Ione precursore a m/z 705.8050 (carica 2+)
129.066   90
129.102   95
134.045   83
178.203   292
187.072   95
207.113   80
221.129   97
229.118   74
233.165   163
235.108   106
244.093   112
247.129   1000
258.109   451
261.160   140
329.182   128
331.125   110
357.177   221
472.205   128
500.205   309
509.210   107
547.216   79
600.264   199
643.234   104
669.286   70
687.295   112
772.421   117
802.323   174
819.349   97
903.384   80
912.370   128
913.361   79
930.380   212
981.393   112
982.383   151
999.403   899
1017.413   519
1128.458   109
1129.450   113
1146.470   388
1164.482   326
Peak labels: 134.045 is y1; 247.129 is y2; 129.066 is b2; 258.109 is b3; 357.177 is b4; 472.205 is b5; 600.264 is b6; 687.295 is b7; 802.323 is b8; 930.380 is b9; 1017.413 is b10; 1164.482 is b11; 229.118 is y2-H2O; 669.286 is b7-H2O; 912.370 is b9-H2O; 913.361 is b9-NH3; 999.403 is b10-H2O; 1146.470 is b11-H2O; 329.182 is a4; 187.072 is internal GE; 207.113 is internal SF-CO; 233.165 is internal FL-CO; 235.108 is internal SF; 244.093 is internal DQ; 261.160 is internal FL; 331.125 is internal DQS
Proposed sequence: AGEVDQSDQSFLD (0.99)
Formula: C58H87N15O26
Theoretical neutral mass: 1409.5947 Da
Mass error: +0.6 ppm
Share of listed intensity explained: 77%
Bond coverage: 11 of 12
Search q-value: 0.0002
Stretches of unproven order: A1-G2

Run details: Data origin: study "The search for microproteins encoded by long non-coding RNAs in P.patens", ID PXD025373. Organism of origin: Physcomitrium patens. Endogenous peptide extraction as described previously; LC-MS/MS on a Q Exactive HF. Sample details: material: gametophore; extract: endogenous peptides. Keep in mind that nobody digested this sample with a protease before measuring it. Peptides were fragmented with HCD and the spectra were recorded on Q Exactive HF.